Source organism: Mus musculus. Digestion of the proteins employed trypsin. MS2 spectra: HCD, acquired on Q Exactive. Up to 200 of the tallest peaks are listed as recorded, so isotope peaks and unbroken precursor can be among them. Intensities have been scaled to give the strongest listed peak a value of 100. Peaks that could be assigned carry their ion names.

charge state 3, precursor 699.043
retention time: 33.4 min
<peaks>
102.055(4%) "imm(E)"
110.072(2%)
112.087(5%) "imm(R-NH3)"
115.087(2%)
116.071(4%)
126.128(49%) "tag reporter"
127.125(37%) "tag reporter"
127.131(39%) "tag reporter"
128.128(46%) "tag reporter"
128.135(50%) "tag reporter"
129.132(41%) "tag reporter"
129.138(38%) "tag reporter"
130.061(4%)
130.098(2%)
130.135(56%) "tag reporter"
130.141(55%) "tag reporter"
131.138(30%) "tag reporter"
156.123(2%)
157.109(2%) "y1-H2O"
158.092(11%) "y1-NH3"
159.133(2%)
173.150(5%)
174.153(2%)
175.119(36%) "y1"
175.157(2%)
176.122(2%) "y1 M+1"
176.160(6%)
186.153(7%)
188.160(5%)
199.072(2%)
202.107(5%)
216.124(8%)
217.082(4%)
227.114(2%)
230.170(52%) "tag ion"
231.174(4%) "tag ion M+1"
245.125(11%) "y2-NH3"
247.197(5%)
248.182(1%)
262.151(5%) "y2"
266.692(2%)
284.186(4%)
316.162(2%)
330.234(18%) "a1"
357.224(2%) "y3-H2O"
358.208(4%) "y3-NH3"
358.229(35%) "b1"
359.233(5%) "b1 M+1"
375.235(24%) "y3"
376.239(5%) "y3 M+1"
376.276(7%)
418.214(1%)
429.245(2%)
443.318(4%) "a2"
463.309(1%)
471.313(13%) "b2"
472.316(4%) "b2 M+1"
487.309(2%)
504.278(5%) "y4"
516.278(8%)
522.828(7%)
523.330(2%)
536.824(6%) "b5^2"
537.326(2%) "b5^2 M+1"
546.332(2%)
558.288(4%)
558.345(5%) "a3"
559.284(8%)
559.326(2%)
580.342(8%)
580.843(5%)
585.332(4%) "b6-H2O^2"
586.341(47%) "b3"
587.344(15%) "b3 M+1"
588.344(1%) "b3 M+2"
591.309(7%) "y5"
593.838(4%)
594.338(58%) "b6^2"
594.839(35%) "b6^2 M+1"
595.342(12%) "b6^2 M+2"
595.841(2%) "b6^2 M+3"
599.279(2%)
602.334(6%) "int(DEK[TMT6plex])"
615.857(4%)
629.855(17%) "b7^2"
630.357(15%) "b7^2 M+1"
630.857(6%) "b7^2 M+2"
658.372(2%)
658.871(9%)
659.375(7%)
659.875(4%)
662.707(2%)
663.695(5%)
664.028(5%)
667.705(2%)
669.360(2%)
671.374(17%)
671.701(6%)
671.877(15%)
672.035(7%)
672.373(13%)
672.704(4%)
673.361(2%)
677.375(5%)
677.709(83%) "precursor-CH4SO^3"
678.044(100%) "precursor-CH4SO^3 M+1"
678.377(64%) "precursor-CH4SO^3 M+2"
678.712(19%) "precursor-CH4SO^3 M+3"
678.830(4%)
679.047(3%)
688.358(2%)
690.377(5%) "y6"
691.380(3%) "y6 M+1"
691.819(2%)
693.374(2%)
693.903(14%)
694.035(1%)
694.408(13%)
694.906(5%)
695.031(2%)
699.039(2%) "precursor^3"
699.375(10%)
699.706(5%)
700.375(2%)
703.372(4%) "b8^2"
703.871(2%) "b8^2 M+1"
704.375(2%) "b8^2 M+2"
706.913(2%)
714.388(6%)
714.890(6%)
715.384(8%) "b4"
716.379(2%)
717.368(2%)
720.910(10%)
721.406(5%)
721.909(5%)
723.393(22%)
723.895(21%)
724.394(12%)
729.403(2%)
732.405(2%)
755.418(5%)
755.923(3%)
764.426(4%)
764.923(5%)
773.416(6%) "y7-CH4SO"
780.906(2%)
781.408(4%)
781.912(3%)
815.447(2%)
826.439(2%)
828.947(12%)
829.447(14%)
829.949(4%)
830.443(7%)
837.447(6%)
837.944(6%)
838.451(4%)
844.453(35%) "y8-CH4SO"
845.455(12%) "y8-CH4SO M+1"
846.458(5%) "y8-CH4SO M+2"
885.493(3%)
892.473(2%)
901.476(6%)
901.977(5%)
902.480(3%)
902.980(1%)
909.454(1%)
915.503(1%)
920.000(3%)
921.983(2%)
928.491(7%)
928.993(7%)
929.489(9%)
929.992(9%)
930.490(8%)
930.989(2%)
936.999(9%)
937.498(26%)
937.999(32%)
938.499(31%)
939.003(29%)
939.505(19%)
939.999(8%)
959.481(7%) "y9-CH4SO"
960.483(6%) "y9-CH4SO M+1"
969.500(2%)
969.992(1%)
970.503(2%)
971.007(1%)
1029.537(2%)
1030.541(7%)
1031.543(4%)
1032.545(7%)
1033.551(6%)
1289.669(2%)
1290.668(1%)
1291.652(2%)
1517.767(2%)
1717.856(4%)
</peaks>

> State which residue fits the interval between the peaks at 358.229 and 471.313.
The spacing comes out at 113.084. That corresponds to leucine or isoleucine (L/I), residue mass 113.084.

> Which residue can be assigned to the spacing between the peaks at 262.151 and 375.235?
A difference of 113.084 is observed; it matches leucine or isoleucine (L/I), residue mass 113.084.

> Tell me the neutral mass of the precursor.
A neutral mass of 2094.107 Da follows from (m/z − 1.00728) × 3.

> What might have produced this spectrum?
[TMT6plex]-QLDEK[TMT6plex]DAM[Oxidation]VSQ[Deamidated]LSR [99%]

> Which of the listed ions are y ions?
y1, y2, y3, y4, y5 and y6.